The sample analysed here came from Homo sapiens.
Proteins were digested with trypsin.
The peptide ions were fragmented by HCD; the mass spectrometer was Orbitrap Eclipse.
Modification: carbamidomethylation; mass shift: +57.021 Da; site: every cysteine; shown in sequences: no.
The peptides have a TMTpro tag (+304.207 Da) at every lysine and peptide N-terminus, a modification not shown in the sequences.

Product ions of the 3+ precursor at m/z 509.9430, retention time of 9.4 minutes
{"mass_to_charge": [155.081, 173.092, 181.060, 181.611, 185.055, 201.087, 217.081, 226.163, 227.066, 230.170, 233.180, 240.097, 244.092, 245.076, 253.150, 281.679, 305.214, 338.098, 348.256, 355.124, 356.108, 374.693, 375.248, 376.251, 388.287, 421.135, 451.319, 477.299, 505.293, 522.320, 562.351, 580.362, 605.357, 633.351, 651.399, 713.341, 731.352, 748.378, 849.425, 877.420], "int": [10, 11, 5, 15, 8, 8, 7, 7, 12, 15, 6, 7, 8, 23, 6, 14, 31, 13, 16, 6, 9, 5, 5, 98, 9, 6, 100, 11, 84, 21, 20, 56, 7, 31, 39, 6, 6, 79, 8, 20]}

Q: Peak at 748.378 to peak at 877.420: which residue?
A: Observed difference: 129.042. Matching residue: glutamate (E). Residue mass: 129.043.

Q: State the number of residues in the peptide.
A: Number of residues: 8.

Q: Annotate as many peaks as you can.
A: 451.319 is y1 +K, 226.163 is y1++, 580.362 is y2 +E, 651.399 is y3 +A, 376.251 is b1 +A, 505.293 is b2 +E, 633.351 is b3 +Q, 748.378 is b4 +D, 877.420 is b5 +E, 562.351 is y2-H2O, 281.679 is y2-H2O++, 731.352 is b4-NH3, 348.256 is a1, 477.299 is a2, 605.357 is a3, 849.425 is a5, 173.092 is EA-CO internal, 201.087 is EA internal, 217.081 is DE-CO internal, 227.066 is DE-H2O internal, 244.092 is QD internal, 245.076 is DE internal, 305.214 is tag ion

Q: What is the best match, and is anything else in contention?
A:
* AEQDEAEK (very strong, 99%)